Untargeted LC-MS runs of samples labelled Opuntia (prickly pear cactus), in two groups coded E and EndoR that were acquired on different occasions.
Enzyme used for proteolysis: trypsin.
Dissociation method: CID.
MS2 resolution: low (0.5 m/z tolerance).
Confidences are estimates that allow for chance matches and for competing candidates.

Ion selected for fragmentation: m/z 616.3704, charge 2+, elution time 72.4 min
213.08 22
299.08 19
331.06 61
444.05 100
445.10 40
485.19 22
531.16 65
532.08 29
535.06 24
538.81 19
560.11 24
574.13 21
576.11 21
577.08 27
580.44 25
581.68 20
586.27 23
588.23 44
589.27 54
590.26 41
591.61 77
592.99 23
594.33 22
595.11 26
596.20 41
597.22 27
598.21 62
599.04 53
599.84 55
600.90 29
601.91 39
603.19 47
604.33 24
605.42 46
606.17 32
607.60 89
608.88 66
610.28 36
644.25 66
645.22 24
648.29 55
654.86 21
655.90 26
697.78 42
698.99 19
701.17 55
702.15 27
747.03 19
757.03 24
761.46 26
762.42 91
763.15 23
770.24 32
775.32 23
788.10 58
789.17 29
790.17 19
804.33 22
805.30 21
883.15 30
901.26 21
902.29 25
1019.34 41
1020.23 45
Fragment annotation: 213.08: b2, 331.06: y3, 444.05: y4, 445.10: y4 M+1, 531.16: y5, 532.08: y5 M+1, 588.23: b5, 607.60: prec-H2O^2, 644.25: y6, 645.22: y6 M+1, 701.17: b6, 702.15: b6 M+1, 788.10: b7, 789.17: b7 M+1, 901.26: b8, 1019.34: y9
Best hit: VLDFLISLPSK
How sure: toss-up
Competing matches: VIDFLISLPSK (toss-up)
Leucine and isoleucine cannot be told apart here.